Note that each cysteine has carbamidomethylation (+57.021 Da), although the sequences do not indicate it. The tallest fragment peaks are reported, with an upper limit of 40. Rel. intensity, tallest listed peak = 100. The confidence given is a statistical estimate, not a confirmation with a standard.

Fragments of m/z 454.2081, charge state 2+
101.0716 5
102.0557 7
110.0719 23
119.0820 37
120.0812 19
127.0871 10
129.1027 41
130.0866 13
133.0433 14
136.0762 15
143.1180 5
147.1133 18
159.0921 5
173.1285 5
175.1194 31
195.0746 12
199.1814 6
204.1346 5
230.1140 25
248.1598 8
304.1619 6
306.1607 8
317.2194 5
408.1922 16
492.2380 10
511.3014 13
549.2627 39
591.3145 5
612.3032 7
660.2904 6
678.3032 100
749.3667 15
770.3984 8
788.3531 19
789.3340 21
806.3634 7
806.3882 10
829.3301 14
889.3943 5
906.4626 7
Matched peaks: 175.1194 y1 | 306.1607 y2 | 492.2380 y3 | 549.2627 y4 | 678.3032 y5 | 806.3634 y6 | 230.1140 b2 | 660.2904 y5-H2O | 788.3531 y6-H2O | 789.3340 y6-NH3 | 101.0716 imm. Q | 102.0557 imm. E | 159.0921 imm. W
Suggested sequence: TQEGWMR [99%]
Formula: C38H58N12O12S
Theoretical neutral mass: 906.4018 Da
Precursor error: -0.2 ppm
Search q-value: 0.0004
Neutral mass: 906.402 Da
Stretches of unproven order: none

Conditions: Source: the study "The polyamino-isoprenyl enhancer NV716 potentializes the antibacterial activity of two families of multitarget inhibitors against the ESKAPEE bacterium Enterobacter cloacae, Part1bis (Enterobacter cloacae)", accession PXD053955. Organism of origin: Enterobacter cloacae. Recorded for this sample: strain: ATCC 23355; material: cell lysate; extract: streptavidin enrichment of click-labelled proteins. The proteins had been digested by trypsin. Which instrument? Q Exactive Plus. The software merged each recognised isotope cluster into one peak at charge 1.